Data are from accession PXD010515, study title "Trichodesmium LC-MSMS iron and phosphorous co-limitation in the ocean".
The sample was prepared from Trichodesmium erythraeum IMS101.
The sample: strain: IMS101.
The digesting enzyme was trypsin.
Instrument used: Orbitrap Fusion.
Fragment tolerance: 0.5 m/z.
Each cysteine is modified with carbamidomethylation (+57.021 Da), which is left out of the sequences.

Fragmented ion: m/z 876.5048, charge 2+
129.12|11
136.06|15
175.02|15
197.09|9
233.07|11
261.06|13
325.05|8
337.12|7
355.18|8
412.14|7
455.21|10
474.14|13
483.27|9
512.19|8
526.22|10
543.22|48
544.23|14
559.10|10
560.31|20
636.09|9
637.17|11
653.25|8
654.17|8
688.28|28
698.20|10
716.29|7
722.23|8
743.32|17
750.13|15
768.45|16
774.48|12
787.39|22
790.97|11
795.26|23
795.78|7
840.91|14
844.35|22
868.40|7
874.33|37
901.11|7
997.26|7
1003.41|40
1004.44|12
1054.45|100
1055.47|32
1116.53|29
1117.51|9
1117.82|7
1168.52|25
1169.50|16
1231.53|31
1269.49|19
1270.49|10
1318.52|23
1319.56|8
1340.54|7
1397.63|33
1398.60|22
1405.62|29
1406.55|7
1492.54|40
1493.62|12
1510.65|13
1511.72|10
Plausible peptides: {"KIIGATNPLTAEPGTIR": 0.99}
Elemental formula: C77H134N22O24 | Monoisotopic mass: 1750.9941 Da | Intensity explained: 46% | Bonds covered: 11 of 16 | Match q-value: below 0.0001 | Taxon: Trichodesmium erythraeum | Stretches of unproven order: K1-I2, A11-E12, P13-I16
Labelled peaks: 175.02 is y1, 337.12 is b3-18, 355.18 is b3, 412.14 is b4, 455.21 is a5, 483.27 is b5, 526.22 is y5-17, 543.22 is y5, 544.23 is y5 iso1, 654.17 is y6-18, 698.20 is b7, 743.32 is y7, 795.26 is b8, 844.35 is y8, 868.40 is parent-17^2, 1054.45 is y10, 1055.47 is y10 iso1, 1168.52 is y11, 1169.50 is y11 iso1, 1269.49 is y12, 1270.49 is y12 iso1, 1340.54 is y13, 1397.63 is y14, 1398.60 is y14 iso1, 1510.65 is y15, 1511.72 is y15 iso1